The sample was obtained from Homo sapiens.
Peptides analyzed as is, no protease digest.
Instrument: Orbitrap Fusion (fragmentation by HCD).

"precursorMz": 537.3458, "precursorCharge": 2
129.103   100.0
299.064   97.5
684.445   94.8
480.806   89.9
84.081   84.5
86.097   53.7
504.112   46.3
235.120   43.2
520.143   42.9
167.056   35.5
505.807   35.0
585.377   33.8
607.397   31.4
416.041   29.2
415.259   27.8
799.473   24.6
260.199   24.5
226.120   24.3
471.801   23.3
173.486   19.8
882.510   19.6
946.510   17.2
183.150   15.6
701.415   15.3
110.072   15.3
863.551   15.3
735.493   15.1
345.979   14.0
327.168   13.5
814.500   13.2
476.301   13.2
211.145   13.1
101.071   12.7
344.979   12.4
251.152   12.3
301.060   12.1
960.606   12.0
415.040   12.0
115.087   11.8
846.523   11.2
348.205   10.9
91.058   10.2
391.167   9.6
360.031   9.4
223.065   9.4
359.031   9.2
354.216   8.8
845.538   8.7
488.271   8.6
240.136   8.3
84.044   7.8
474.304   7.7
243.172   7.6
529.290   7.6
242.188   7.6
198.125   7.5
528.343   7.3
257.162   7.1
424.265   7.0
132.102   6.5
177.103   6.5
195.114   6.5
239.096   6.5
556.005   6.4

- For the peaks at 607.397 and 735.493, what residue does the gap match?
  Observed 128.096, residue mass 128.095, matched to lysine (K).

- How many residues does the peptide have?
  Residues: 9.

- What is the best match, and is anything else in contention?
  LPQKPHLKL (very high, 99%)

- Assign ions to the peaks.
  m/z 132.102: y1
m/z 260.199: y2
m/z 607.397: y5
m/z 735.493: y6
m/z 863.551: y7
m/z 960.606: y8
m/z 480.806: y8++
m/z 211.145: b2
m/z 701.415: b6
m/z 814.500: b7
m/z 471.801: b8++
m/z 242.188: y2-H2O
m/z 243.172: y2-NH3
m/z 846.523: y7-NH3
m/z 183.150: a2
m/z 528.343: p-H2O++
m/z 348.205: internal-PHL
m/z 354.216: internal-PQK
m/z 476.301: internal-KPHL
m/z 84.044: Imm-Q-NH3
m/z 84.081: Imm-K-NH3
m/z 86.097: Imm-L/I
m/z 101.071: Imm-Q
m/z 110.072: Imm-H
Another precursor seems to contribute: KM(ox)DPIISRV, 2+, precursor 537.80. Ions: b3 391.167, y4 474.304, y6 684.445, y7 799.473, y8 946.510